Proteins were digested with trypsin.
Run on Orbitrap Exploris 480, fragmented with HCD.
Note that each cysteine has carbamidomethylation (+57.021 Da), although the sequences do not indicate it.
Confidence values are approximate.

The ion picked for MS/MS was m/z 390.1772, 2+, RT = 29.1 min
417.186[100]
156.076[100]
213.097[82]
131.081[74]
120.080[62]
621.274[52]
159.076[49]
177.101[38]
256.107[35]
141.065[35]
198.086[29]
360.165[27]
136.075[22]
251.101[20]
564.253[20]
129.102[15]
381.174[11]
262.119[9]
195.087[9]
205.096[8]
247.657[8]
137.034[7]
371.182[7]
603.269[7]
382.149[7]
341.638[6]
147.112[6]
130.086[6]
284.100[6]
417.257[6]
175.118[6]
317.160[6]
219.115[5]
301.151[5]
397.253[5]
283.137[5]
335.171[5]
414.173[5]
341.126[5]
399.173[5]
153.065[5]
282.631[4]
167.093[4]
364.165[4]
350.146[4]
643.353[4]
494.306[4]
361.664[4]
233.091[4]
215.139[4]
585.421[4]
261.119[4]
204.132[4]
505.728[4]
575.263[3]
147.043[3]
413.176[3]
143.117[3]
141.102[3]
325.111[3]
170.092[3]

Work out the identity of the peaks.
120.08,immonium F
131.08,a2
141.07,b2-H2O
156.08,y1
159.08,b2
177.10,int(GF-CO)
195.09,y2-H2O
198.09,b3-H2O
205.10,int(GF)
213.10,y2
262.12,int(GFG)
282.63,y5++
360.17,y3
361.66,y7++
381.17,parent-H2O++
399.17,y4-H2O
417.19,y4
564.25,y5
621.27,y6

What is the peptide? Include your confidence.
* GTGFGFGH 99%

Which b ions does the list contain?
b2.